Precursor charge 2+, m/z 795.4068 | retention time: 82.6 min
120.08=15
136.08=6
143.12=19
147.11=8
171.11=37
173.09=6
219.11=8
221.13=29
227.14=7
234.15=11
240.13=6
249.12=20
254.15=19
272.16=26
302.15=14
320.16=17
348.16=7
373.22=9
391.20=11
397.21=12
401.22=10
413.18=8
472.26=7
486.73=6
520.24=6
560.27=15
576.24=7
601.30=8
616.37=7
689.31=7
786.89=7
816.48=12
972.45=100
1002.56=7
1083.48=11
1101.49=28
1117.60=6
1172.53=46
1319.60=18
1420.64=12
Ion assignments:
  147.11 y1
  616.37 y6
  816.48 y8
  1002.56 y9
  240.13 b3-H2O
  786.89 precursor-NH3²⁺
Rank 1: ASVDTNWTVAGVLEK [fair]

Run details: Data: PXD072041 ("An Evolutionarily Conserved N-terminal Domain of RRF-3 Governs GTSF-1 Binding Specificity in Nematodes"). Species listed for the study: Caenorhabditis briggsae and Pristionchus pacificus. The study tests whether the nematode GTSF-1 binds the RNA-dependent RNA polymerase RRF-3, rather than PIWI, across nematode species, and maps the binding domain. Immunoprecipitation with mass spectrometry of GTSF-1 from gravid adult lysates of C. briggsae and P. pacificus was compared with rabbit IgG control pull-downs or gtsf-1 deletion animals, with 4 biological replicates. Sample conditions: material: whole animals (gravid adults); genotype: wild type; treatment: IgG control (rabbit IgG); time: adult; extract: immunoprecipitation. Digested with trypsin. Acquired on Q Exactive Plus with HCD.